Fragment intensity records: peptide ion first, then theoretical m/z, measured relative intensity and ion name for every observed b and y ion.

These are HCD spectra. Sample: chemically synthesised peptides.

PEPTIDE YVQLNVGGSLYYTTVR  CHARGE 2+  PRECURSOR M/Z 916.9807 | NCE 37
175.119:452 y1,263.139:325 b2,391.198:446 b3,476.283:221 y4,802.409:235 y6
915.493:270 y7,1002.525:170 y8,1116.568:999 y10,1215.637:494 y11,1329.680:403 y12
1442.764:315 y13

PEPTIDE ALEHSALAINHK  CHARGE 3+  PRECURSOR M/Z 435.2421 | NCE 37
142.589:5 y2^2,147.113:220 y1,185.128:409 b2,199.611:8 y3^2,226.119:10 b4^2
256.153:74 y4^2,269.635:37 b5^2,284.172:999 y2,291.672:76 y5^2,314.171:21 b3
361.695:5 b7^2,383.732:5 y7^2,398.215:862 y3,427.248:6 y8^2,451.230:240 b4
495.778:109 y9^2,511.299:408 y4,538.262:498 b5,560.299:14 y10^2,582.336:646 y5
609.299:545 b6,616.841:5 y11^2,695.420:139 y6,722.383:199 b7,766.457:113 y7
793.420:35 b8,853.489:205 y8,990.548:9 y9

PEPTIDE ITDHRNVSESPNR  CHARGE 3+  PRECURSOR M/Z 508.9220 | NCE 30
175.119:48 y1,193.611:8 y3^2,215.139:79 b2,237.127:17 y4^2,369.188:82 b6^2
386.215:78 y3,418.722:88 b7^2,462.238:43 b8^2,473.247:154 y4,526.760:33 b9^2
529.771:75 y9^2,570.276:36 b10^2,598.300:999 y10^2,655.813:575 y11^2,689.321:210 y6
706.337:991 y12^2,902.433:13 y8

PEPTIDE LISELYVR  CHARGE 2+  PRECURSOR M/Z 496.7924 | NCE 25
175.119:14 y1,227.175:193 b2,274.187:11 y2,275.671:1 y4^2,314.207:21 b3
383.708:10 y6^2,437.251:54 y3,440.250:13 y7^2,443.250:14 b4,550.335:80 y4
556.334:4 b5,679.377:55 y5,719.397:1 b6,766.409:999 y6,879.493:49 y7

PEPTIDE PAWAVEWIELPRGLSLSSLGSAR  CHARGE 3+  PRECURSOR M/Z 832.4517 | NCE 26
169.097:738 b2,175.119:80 y1,333.188:20 y3,355.176:678 b3,390.210:41 y4
426.214:999 b4,503.294:17 y5,525.282:438 b5,590.326:45 y6,602.344:26 y12^2
650.870:355 y13^2,654.325:287 b6,677.358:47 y7,707.412:357 y14^2,724.888:15 b12^2
753.399:24 b13^2,771.934:360 y15^2,828.476:359 y16^2,840.404:121 b7,877.474:44 y9
921.515:401 y17^2,953.488:42 b8,986.037:577 y18^2,1035.571:371 y19^2,1047.579:21 y11
1071.089:281 y20^2,1082.531:49 b9,1195.615:20 b10,1199.647:72 y22^2

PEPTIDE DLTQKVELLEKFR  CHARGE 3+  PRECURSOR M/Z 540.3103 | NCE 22
175.119:33 y1,225.645:78 y3^2,229.118:286 b2,290.166:31 y4^2,322.187:63 y2
330.166:65 b3,346.708:94 y5^2,403.250:400 y6^2,407.719:49 b7^2,450.282:113 y3
467.771:50 y7^2,517.306:78 y8^2,520.803:55 b9^2,579.325:291 y4,581.353:199 y9^2
586.320:46 b5,645.382:281 y10^2,685.388:34 b6,692.409:120 y5,695.906:999 y11^2
805.493:48 y6,814.430:170 b7,927.515:122 b8,1169.641:42 b10

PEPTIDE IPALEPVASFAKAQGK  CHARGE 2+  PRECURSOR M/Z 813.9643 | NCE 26
147.113:8 y1,204.134:44 y2,211.144:76 b2,282.181:251 b3,332.193:34 y3
395.265:136 b4,403.230:78 y4,524.308:679 b5,531.325:40 y5,552.314:111 y11^2
602.362:25 y6,616.835:50 y12^2,621.361:20 b6,673.377:75 y13^2,708.896:78 y14^2
712.401:33 b14^2,720.429:46 b7,749.430:35 y7,757.422:713 y15^2,791.466:48 b8
836.462:95 y8,878.498:9 b9,907.500:88 y9,1006.568:27 y10,1096.604:31 b11
1103.621:999 y11,1224.699:26 b12,1232.663:207 y12,1295.736:19 b13,1345.747:47 y13
1416.785:78 y14,1423.794:19 b14,1513.837:6 y15

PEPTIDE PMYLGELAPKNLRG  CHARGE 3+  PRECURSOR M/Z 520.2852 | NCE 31
229.101:268 b2,342.711:312 y6^2,378.230:77 y7^2,392.164:155 b3,434.772:108 y8^2
459.267:160 y4,505.248:51 b4,527.804:400 y10^2,562.269:39 b5,584.346:409 y11^2
587.362:76 y5,665.878:999 y12^2,684.415:675 y6,691.312:160 b6,731.398:463 y13^2
755.452:285 y7,804.396:70 b7,868.536:148 y8,1054.600:172 y10

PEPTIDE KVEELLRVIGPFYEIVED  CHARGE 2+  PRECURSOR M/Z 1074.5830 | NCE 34
134.045:27 y1,228.171:47 b2,263.087:100 y2,357.213:45 b3,362.156:76 y3
475.240:24 y4,486.256:37 b4,540.842:19 b9^2,599.340:54 b5,604.282:10 y5
617.880:30 b11^2,691.414:171 b12^2,712.424:44 b6,772.945:236 b13^2,837.467:999 b14^2
868.525:108 b7,894.009:294 b15^2,943.543:88 b16^2,967.594:119 b8,1008.064:21 b17^2
1011.467:11 y8,1068.488:13 y9,1080.678:350 b9,1137.699:138 b10,1381.820:40 b12
1436.742:7 y12